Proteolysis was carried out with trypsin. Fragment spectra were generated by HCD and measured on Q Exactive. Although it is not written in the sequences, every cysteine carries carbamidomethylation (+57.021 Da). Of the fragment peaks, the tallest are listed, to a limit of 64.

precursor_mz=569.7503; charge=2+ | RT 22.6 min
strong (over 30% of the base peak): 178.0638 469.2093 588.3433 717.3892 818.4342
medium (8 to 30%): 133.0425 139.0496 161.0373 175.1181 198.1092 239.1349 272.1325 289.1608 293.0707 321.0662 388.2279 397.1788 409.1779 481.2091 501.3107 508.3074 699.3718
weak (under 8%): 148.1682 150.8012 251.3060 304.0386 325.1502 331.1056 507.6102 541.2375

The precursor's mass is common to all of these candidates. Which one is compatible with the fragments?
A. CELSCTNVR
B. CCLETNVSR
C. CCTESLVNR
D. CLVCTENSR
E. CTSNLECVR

Candidate C, CCTESLVNR.

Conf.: firm, 99%
Peak identities:
- y1, 175.1181
- y2, 289.1608
- y3, 388.2279
- y4, 501.3107
- y5, 588.3433
- y6, 717.3892
- y7, 818.4342
- b2, 321.0662
- y2-NH3, 272.1325
- y6-H2O, 699.3718
- a1, 133.0425
- a2, 293.0707